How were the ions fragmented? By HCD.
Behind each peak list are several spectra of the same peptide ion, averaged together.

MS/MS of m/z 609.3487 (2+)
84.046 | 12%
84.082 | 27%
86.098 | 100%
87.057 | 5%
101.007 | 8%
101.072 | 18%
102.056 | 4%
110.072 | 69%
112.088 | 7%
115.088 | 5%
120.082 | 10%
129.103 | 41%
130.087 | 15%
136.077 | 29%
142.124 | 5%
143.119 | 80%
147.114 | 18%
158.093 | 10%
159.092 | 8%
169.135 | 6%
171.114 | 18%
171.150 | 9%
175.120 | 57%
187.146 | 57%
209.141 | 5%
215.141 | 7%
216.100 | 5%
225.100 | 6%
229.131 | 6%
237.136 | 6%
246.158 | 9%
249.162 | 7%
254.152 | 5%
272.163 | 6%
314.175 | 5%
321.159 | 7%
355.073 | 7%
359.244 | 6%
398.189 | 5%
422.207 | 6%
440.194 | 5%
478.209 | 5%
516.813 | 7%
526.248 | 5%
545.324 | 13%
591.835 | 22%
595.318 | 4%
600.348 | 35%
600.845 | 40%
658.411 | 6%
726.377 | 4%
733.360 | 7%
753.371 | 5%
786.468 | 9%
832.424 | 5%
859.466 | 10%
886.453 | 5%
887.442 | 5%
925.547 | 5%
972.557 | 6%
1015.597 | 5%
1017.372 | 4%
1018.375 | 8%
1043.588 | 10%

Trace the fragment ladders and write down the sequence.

The precursor, m/z 609.3487 with charge state 2+, has neutral mass 1216.683 Da.

y-ion ladder, read starting at the C-terminus, from H2O plus a proton (19.018):
y1 175.120: +156.102 = R
y2 246.158: +71.038 = A
y3 359.244: +113.086 = L/I
y4 545.324: +186.080 = W
y5 658.411: +113.087 = L/I
y6 786.468: +128.057 = Q
Remainder from the last y ion to MH+: 431.22 = an unresolved gap

b series, reading in from the N-terminus, initial value a proton (1.007):
b? 859.466: +858.459 = an unresolved gap
b? 972.557: +113.091 = L/I
b? 1043.588: +71.031 = A
Spacing between the final b ion and MH+ minus water: 156.09 = R

These singly charged ions give only part of the sequence: <431.22>QLWLAR. I and L are not distinguished.

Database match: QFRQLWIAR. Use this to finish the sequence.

The gap of 431.22 is QFR, calculated 431.228.
Whole peptide: calculated 1216.683 Da, measured 1216.683.

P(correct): 0.99
Marked peaks: 84.046 -> Q-17 immonium; 86.098 -> L/I immonium; 101.072 -> a1; 112.088 -> R-17 immonium; 120.082 -> F immonium; 158.093 -> y1-17; 159.092 -> W immonium; 175.120 -> y1; 229.131 -> y2-17; 246.158 -> y2; 359.244 -> y3; 545.324 -> y4; 600.348 -> precursor-18^2; 600.845 -> precursor-17^2; 658.411 -> y5; 786.468 -> y6; 859.466 -> b6; 925.547 -> y7-17; 972.557 -> b7; 1015.597 -> a8; 1043.588 -> b8